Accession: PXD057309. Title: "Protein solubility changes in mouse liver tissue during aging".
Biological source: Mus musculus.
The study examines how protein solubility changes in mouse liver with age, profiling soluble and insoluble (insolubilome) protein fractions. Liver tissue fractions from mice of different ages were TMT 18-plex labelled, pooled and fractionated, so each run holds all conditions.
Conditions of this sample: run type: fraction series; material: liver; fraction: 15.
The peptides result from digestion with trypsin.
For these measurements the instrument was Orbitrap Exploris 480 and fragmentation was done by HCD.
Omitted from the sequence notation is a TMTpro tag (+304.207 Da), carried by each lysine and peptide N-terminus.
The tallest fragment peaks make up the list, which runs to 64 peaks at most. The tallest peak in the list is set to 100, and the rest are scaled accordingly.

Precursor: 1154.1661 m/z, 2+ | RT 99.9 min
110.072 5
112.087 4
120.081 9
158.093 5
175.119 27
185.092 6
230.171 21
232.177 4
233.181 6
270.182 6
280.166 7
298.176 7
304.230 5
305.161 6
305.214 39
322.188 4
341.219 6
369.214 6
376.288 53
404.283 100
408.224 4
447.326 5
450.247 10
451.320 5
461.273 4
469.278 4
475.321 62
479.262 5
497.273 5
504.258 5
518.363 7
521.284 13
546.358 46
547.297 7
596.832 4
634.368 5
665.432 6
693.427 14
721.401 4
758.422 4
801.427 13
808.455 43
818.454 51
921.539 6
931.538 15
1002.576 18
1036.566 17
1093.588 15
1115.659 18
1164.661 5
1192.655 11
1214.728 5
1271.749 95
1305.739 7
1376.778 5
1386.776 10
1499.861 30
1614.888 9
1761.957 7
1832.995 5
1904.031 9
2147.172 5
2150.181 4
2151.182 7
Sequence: VAAFDLDGVLALPSIAGAFR
Estimated confidence: highly likely
Mods: only the fixed ones; Mass error: +9.4 ppm; Matched intensity: 90%; Source protein: Bifunctional epoxide hydrolase 2 (Ephx2, P34914); Position in protein: 5-24; Protein's organism: Mus musculus; Neutral mass: 2306.318 Da; Order not fixed by the main ion series: G17-A18
What each peak is: 404.283 [b1] | 1271.749 [y13] | 475.321 [b2] | 376.288 [a1] | 818.454 [y8] | 546.358 [b3] | 808.455 [b5] | 305.214 [tag ion] | 1499.861 [y15] | 175.119 [y1] | 1115.659 [y11] | 1002.576 [y10] | 1036.566 [b7] | 931.538 [y9] | 1093.588 [b8] | 693.427 [b4] | 521.284 [y5] | 801.427 [y8-NH3] | 1192.655 [b9] | 1386.776 [y14] | 450.247 [y4] | 1904.031 [y19] | 120.081 [imm(F)] | 1614.888 [y16] | 518.363 [a3] | 298.176 [LPS internal] | 1305.739 [b10] | 1761.957 [y17] | 280.166 [LPS-H2O internal] | 305.161 [y2-NH3] | 369.214 [ALPS internal] | 341.219 [GVLA internal] | 921.539 [b6] | 665.432 [a4] | 270.182 [GVL internal] | 185.092 [PS internal] | 634.368 [y6] | 1832.995 [y18] | 1376.778 [b11] | 1164.661 [a9] | 158.093 [y1-NH3] | 504.258 [y5-NH3] | 1214.728 [y12] | 447.326 [a2] | 497.273 [PSIAGA internal] | 322.188 [y2] | 112.087 [imm(R-NH3)] | 721.401 [y7]